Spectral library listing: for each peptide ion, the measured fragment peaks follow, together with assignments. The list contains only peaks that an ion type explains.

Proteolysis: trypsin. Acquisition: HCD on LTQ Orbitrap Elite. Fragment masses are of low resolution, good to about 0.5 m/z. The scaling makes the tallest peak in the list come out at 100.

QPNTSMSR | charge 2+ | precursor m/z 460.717
175.11 4.92 y1
208.14 10.53 b2-H2O
209.09 10.58 b2-NH3
245.21 2.23 y2-NH3
262.15 9.38 y2
323.15 6.26 b3-NH3
393.23 10.96 y3
394.25 1.81 y3 iso1
451.86 100.00 precursor-H2O^2+
480.24 20.58 y4
481.21 4.22 y4 iso1
581.27 9.53 y5
582.27 2.35 y5 iso1
677.32 2.38 y6-H2O
678.34 4.67 y6-NH3
695.36 17.14 y6
696.34 4.91 y6 iso1
Match confidence: 99%

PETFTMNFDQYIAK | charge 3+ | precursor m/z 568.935
147.10 41.35 y1
199.12 29.51 a2
201.16 19.78 y2-NH3
218.18 60.29 y2
227.07 32.59 b2
310.15 35.75 b3-H2O
328.22 48.53 b3
331.25 40.14 y3
411.21 17.63 b7^2+
442.94 28.46 y7^2+
447.22 24.78 a4
457.28 24.94 b4-H2O
475.32 33.56 b4
494.32 40.98 y4
533.32 25.17 b9-H2O^2+
558.30 71.90 b5-H2O
576.30 63.91 b5
577.31 19.57 b5 iso1
622.38 59.48 y5
623.46 26.90 y5 iso1
689.29 26.38 b6-H2O or y11^2+
707.41 21.08 b6
737.48 100.00 y6
738.43 43.48 y6 iso1
804.43 18.66 y13^2+
821.40 25.52 b7
884.52 50.75 y7
885.53 30.98 y7 iso1
981.50 23.62 y8-NH3
998.56 40.14 y8
999.50 25.86 y8 iso1
Match confidence: 99%

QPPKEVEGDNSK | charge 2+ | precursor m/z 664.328
129.08 10.32 y1-H2O
147.03 5.83 y1
208.03 18.93 b2-H2O
226.16 10.65 b2
234.16 5.91 y2
331.21 2.03 y3-NH3
348.19 5.37 y3
463.30 1.31 y4
520.22 4.53 y5
551.82 17.93 y10^2+
563.24 4.23 b5-NH3
600.34 7.03 y11^2+
649.34 7.65 y6
655.60 100.00 precursor-H2O^2+
656.30 28.34 precursor-NH3^2+
748.40 7.84 y7
749.26 1.28 y7 iso1
791.45 2.19 b7-NH3
877.49 6.81 y8
878.42 2.71 y8 iso1
963.46 3.71 b9-NH3
964.61 1.27 b9-NH3 iso1
1005.46 2.83 y9
1084.58 4.09 y10-H2O
1085.66 1.76 y10-H2O iso1
1102.61 21.90 y10
1103.65 9.59 y10 iso1
Match confidence: 99%

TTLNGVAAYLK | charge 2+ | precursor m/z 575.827
129.14 31.71 y1-H2O
130.12 39.60 y1-NH3
136.07 20.84 immonium Y
147.11 22.20 y1
175.12 50.73 a2
185.11 30.88 b2-H2O
203.07 67.77 b2
260.16 14.28 y2
298.19 29.57 b3-H2O
423.28 19.27 y3
494.35 17.72 y4
525.40 12.68 y10^2+
565.39 43.82 y5
566.52 17.83 y5 iso1
664.34 9.37 y6
721.50 64.26 y7
722.47 18.74 y7 iso1
818.44 9.95 y8-NH3
835.53 100.00 y8
836.47 33.64 y8 iso1
931.58 9.98 y9-NH3
948.61 72.90 y9
949.59 38.87 y9 iso1
Match confidence: 99%